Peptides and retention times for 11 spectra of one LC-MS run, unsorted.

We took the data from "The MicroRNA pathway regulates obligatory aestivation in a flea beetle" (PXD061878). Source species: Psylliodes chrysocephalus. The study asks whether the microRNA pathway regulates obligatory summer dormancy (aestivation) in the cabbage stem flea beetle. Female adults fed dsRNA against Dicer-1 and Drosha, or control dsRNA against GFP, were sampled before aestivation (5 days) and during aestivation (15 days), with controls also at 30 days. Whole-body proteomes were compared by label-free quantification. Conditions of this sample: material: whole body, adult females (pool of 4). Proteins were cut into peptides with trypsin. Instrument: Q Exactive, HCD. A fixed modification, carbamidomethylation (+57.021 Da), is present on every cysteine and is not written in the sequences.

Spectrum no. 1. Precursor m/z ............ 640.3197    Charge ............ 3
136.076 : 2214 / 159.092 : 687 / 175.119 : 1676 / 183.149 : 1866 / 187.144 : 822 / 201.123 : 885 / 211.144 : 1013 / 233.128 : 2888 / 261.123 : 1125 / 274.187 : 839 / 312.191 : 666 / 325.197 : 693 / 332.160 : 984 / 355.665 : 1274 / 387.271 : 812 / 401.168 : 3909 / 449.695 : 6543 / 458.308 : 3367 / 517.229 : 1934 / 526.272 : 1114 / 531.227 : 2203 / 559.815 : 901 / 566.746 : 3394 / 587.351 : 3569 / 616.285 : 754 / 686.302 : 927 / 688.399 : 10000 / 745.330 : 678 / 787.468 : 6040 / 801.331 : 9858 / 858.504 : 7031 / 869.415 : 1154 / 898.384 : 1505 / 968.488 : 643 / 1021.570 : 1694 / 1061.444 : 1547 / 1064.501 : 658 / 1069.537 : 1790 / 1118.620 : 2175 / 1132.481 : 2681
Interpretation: RPASNCDPYAVTEAIVR
Confidence: 99%
Peaks accounted for: 688.399 [y6], 801.331 [b7], 858.504 [y8], 449.695 [b8^2+], 787.468 [y7], 401.168 [b7^2+], 587.351 [y5], 566.746 [b10^2+], 458.308 [y4], 233.128 [internal-PY-CO], 1132.481 [b10], 136.076 [immonium Y], 531.227 [b9^2+], 1118.620 [y10], 1021.570 [y9], 175.119 [y1], 1061.444 [b9], 898.384 [b8], 261.123 [internal-PY], 526.272 [b5], 332.160 [internal-PYA], 686.302 [b6], 559.815 [y10^2+], 201.123 [internal-VT], 274.187 [y2], 387.271 [y3], 616.285 [b11^2+], 325.197 [b3]
RT (min): 35.6

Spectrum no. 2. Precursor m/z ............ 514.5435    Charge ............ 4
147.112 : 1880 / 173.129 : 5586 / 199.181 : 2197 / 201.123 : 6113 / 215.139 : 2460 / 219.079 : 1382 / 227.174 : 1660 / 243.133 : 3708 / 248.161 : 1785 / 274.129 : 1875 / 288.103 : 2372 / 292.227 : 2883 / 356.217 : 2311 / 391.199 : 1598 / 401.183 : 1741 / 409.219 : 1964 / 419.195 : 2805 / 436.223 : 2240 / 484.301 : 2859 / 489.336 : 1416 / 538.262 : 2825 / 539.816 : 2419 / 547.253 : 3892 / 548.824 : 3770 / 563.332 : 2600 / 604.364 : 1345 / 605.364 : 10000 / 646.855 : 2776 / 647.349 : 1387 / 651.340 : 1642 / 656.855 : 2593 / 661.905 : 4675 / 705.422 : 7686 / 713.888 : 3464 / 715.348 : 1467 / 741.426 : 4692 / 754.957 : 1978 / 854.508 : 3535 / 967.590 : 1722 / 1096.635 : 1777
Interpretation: MSSLQVSLLEIIHDLTKK
Confidence: 99%
Peaks accounted for: 605.364 [y10^2+], 705.422 [y12^2+], 201.123 [internal-SL], 173.129 [internal-SL-CO], 741.426 [y6], 661.905 [y11^2+], 547.253 [b5], 548.824 [y9^2+], 243.133 [internal-LE], 854.508 [y7], 484.301 [y8^2+], 419.195 [b4], 215.139 [internal-LT], 539.816 [y9-H2O^2+], 288.103 [b3-H2O], 356.217 [internal-LLE], 199.181 [internal-LL-CO], 754.957 [y13^2+], 147.112 [y1], 1096.635 [y9], 401.183 [b4-H2O], 967.590 [y8], 227.174 [internal-LL], 391.199 [a4], 715.348 [b7-H2O], 489.336 [y4], 219.079 [b2], 604.364 [y5]
RT (min): 79.3

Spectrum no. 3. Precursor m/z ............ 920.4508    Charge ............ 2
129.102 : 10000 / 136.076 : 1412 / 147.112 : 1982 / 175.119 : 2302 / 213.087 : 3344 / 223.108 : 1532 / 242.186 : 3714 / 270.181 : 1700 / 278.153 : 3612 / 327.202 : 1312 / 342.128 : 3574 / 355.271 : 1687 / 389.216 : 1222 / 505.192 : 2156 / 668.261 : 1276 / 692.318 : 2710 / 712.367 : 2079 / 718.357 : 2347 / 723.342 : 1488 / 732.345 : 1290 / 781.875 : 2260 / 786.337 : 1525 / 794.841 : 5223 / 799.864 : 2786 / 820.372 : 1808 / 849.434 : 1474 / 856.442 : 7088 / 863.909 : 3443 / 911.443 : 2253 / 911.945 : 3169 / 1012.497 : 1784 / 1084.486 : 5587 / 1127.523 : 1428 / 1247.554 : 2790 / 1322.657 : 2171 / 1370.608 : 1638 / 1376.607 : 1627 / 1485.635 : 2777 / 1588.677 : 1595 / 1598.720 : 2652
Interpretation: IKIDNEDYHTSFVMK
Confidence: 99%
Peaks accounted for: 129.102 [y1-H2O], 242.186 [b2], 278.153 [y2], 863.909 [y14^2+], 911.945 [precursor-NH3^2+], 799.864 [y13^2+], 1485.635 [y12], 1598.720 [y13], 781.875 [b13^2+], 911.443 [precursor-H2O^2+], 712.367 [y6], 147.112 [y1], 1012.497 [y8], 355.271 [b3], 1370.608 [y11], 723.342 [b12-H2O^2+], 849.434 [y7], 1127.523 [y9], 136.076 [immonium Y], 732.345 [b12^2+]
Apparently also in the isolation window: YSPDEYYTQSTDVDR, 2+, precursor 919.89. Ions: 175.119 [y1], 389.216 [y3], 692.318 [y6], 1084.486 [y9], 1247.554 [y10], 1376.607 [y11], 1588.677 [y13]
RT (min): 32.3

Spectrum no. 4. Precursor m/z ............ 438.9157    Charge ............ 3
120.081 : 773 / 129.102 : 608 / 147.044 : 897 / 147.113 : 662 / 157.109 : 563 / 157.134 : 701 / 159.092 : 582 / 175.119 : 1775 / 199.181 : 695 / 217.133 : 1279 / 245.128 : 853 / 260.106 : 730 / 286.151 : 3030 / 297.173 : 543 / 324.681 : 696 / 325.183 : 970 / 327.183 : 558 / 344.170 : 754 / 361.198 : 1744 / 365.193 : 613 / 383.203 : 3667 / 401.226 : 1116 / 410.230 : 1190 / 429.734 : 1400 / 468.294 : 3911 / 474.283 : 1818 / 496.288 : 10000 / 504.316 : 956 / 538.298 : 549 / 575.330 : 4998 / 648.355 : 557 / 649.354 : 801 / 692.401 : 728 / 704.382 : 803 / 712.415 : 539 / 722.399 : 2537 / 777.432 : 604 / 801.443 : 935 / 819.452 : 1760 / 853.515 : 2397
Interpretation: REPLPFTLWR
Confidence: 99%
Peaks accounted for: 496.288 [b4], 575.330 [y4], 468.294 [a4], 383.203 [b3], 286.151 [b2], 722.399 [y5], 474.283 [y3], 175.119 [y1], 819.452 [y6], 361.198 [y2], 217.133 [internal-PF-CO], 410.230 [y6^2+], 401.226 [y6-H2O^2+], 801.443 [y6-H2O], 245.128 [internal-PF], 704.382 [y5-H2O], 120.081 [immonium F], 344.170 [y2-NH3], 365.193 [b3-H2O], 159.092 [immonium W], 157.109 [y1-H2O], 297.173 [b5^2+]
RT (min): 51.2

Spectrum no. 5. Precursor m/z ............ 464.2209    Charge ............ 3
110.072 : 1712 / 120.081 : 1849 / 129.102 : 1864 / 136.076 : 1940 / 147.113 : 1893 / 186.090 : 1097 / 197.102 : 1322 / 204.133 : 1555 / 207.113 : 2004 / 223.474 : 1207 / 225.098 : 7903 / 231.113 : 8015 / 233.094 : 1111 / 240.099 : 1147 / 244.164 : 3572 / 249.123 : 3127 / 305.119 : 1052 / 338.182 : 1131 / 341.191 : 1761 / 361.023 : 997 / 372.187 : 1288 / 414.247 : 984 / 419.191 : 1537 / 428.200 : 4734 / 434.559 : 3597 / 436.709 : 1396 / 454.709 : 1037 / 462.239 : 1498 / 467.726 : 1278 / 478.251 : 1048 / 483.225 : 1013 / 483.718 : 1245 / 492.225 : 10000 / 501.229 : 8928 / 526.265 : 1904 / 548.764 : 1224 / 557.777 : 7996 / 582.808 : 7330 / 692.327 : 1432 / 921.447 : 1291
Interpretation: EFIEQEHHHGK
Confidence: 99%
Peaks accounted for: 492.225 [y8-H2O^2+], 501.229 [y8^2+], 231.113 [y4-NH3^2+], 557.777 [y9^2+], 428.200 [y7-NH3^2+], 249.123 [a2], 147.113 [y1], 129.102 [y1-H2O], 120.081 [immonium F], 341.191 [y3], 110.072 [immonium H], 204.133 [y2], 436.709 [y7^2+], 372.187 [b3-H2O], 548.764 [y9-H2O^2+], 478.251 [y4]
RT (min): 14.4

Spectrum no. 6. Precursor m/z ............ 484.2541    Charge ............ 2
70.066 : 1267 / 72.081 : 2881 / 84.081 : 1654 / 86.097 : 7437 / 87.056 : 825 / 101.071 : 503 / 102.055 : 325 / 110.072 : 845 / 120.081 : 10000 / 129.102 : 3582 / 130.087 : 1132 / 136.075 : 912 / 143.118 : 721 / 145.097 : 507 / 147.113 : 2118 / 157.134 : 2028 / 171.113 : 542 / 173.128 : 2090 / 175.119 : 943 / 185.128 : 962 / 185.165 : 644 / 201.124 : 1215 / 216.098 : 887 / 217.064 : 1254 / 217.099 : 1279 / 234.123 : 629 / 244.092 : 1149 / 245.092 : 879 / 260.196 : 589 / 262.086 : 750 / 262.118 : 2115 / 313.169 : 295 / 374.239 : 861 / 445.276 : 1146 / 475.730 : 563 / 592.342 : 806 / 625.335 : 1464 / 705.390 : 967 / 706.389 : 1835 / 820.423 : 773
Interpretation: FNNFANLK
Confidence: 99%
Peaks accounted for: 120.081 [immonium F], 86.097 [immonium L/I], 129.102 [y1-H2O], 147.113 [y1], 262.118 [b2], 706.389 [y6], 84.081 [immonium K-NH3], 445.276 [y4], 130.087 [y1-NH3], 245.092 [b2-NH3], 374.239 [y3], 87.056 [immonium N], 592.342 [y5], 820.423 [y7], 234.123 [a2], 260.196 [y2]
RT (min): 28.2

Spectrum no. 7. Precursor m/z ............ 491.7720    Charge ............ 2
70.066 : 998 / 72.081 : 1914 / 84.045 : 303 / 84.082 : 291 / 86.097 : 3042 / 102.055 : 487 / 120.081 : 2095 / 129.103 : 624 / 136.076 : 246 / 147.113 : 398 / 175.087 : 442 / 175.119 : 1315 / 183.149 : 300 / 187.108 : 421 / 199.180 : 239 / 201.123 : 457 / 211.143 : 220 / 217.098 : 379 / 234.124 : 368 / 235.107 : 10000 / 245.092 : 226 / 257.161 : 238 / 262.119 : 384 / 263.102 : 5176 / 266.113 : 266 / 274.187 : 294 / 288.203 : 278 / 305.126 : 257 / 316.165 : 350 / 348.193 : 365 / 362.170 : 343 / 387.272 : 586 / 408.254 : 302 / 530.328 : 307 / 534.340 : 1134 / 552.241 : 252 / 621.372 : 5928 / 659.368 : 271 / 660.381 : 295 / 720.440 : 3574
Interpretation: DFVSFLVR
Confidence: 99%
Peaks accounted for: 235.107 [a2], 621.372 [y5], 263.102 [b2], 720.440 [y6], 86.097 [immonium L/I], 120.081 [immonium F], 72.081 [immonium V], 175.119 [y1], 534.340 [y4], 387.272 [y3], 187.108 [internal-VS], 348.193 [internal-SFL], 362.170 [b3], 274.187 [y2], 257.161 [y2-NH3], 245.092 [b2-H2O]
RT (min): 69.5

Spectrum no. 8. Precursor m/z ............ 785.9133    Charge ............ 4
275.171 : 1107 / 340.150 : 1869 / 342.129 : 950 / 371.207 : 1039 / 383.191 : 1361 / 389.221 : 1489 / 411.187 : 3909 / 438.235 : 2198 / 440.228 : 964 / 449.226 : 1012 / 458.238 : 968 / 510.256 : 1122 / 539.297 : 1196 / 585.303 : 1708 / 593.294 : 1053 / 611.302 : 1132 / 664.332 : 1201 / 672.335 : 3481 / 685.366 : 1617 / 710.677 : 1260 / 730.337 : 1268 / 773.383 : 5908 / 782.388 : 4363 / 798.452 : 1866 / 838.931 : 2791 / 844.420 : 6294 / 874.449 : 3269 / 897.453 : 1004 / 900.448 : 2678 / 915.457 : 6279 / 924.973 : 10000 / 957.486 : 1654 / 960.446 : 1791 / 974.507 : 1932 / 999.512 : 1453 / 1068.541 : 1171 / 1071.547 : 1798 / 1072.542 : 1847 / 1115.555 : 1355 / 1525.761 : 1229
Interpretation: LAWSVQILSGATPYKPEDIGVAATSFYQK
Confidence: 99%
Peaks accounted for: 844.420 [y7], 915.457 [y8], 773.383 [y6], 672.335 [y5], 900.448 [y16-NH3^2+], 438.235 [y3], 798.452 [b7], 1072.542 [y10 iso1], 1071.547 [y10], 585.303 [y4], 957.486 [y17^2+], 685.366 [b6], 389.221 [internal-PYK], 1115.555 [y21^2+], 730.337 [internal-PYKPED], 1525.761 [y14], 539.297 [b5-H2O], 611.302 [internal-PEDIGV], 275.171 [y2], 371.207 [b3], 449.226 [y8-H2O^2+], 897.453 [y8-H2O], 458.238 [b4], 440.228 [b4-H2O], 342.129 [internal-PED]
RT (min): 75.7

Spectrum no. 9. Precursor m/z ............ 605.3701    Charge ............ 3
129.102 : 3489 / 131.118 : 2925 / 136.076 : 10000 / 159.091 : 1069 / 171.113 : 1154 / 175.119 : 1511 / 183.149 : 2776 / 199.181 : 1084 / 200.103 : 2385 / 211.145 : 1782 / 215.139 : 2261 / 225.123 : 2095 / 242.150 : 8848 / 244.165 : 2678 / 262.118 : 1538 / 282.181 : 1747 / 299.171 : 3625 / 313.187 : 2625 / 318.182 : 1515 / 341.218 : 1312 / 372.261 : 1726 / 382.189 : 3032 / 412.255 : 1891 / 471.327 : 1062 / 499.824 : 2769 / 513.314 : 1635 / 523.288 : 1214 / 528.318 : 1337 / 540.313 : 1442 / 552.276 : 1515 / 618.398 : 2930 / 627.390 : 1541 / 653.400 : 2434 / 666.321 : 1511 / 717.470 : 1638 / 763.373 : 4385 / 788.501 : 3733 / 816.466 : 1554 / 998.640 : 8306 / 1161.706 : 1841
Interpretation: LQVAQLYPIAVFVKPK
Confidence: 99%
Peaks accounted for: 136.076 [immonium Y], 242.150 [b2], 998.640 [y9], 788.501 [y7], 299.171 [internal-QVA], 129.102 [y1-H2O], 618.398 [y5], 183.149 [internal-PI-CO], 499.824 [y9^2+], 244.165 [y2], 313.187 [internal-AQL], 653.400 [b6], 200.103 [internal-AQ], 225.123 [b2-NH3], 412.255 [b4], 1161.706 [y10], 211.145 [internal-PI], 282.181 [internal-PIA], 372.261 [y3], 717.470 [y6], 816.466 [b7], 627.390 [internal-PIAVFV], 318.182 [internal-AVF], 540.313 [b5], 528.318 [internal-PIAVF], 341.218 [b3], 523.288 [b5-NH3], 171.113 [internal-VA], 471.327 [y4]
RT (min): 65.1

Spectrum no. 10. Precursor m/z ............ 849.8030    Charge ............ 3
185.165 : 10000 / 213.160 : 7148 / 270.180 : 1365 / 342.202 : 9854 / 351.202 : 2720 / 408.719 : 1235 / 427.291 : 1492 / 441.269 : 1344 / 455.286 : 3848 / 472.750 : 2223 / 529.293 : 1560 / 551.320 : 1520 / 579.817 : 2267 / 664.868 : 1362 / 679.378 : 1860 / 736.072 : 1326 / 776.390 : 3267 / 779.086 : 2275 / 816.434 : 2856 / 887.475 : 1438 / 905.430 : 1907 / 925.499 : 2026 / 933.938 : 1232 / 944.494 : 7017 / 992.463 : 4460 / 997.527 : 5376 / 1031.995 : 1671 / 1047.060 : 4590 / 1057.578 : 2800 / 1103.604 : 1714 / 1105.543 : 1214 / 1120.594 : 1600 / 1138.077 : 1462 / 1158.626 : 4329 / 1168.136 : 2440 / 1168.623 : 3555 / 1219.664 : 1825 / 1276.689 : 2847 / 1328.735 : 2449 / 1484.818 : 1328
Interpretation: LVEIVGSHDLGVGITLGAHQSIGFK
Confidence: 99%
Peaks accounted for: 185.165 [a2], 342.202 [b3], 213.160 [b2], 944.494 [y9], 997.527 [y20^2+], 1047.060 [y21^2+], 1158.626 [y11], 455.286 [b4], 816.434 [y7], 1276.689 [b13], 1057.578 [y10], 351.202 [y3], 1328.735 [y13], 779.086 [y23^3+], 579.817 [y11^2+], 472.750 [y9^2+], 925.499 [y18^2+], 679.378 [y6], 1219.664 [b12], 1103.604 [y22^2+], 1120.594 [b11], 529.293 [y10^2+], 551.320 [y5], 427.291 [a4], 887.475 [y8], 270.180 [internal-IVG], 664.868 [y13^2+], 441.269 [internal-VEIV], 1484.818 [y15], 736.072 [y22^3+], 408.719 [y7^2+]
RT (min): 58.7

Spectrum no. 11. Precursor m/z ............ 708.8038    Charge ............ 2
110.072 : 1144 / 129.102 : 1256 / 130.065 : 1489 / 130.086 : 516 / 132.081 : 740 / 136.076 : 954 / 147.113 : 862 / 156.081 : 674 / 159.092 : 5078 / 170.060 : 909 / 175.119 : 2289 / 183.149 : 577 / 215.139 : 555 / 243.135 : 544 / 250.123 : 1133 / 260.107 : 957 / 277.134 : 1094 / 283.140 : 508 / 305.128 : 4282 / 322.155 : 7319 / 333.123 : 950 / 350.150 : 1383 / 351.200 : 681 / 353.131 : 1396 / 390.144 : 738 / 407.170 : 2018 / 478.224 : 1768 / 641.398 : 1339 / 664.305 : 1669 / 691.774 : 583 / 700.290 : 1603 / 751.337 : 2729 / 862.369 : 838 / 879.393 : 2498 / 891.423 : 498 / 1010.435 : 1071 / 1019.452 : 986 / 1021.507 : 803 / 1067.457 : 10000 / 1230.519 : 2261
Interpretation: WYGMQSWSTDR
Confidence: 99%
Peaks accounted for: 1067.457 [y9], 322.155 [a2], 159.092 [immonium W], 751.337 [y6], 879.393 [y7], 175.119 [y1], 1230.519 [y10], 407.170 [b3], 478.224 [y4], 664.305 [y5], 700.290 [precursor-NH3^2+], 350.150 [b2], 1010.435 [y8], 260.107 [internal-MQ], 136.076 [immonium Y], 862.369 [y7-NH3]
RT (min): 44.0